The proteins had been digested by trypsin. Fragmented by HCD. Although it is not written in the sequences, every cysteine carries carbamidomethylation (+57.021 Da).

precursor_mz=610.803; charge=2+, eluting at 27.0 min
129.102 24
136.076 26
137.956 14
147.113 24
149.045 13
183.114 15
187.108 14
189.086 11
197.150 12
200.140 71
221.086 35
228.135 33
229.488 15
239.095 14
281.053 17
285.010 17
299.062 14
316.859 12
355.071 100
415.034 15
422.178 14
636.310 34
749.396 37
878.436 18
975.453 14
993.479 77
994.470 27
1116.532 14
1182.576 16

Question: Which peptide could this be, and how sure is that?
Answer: NLDELTLCSR
ID confidence: almost certain
Alternatives: none found

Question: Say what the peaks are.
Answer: 422.178 is y3, 636.310 is y5, 749.396 is y6, 878.436 is y7, 993.479 is y8, 228.135 is b2, 975.453 is y8-18, 200.140 is a2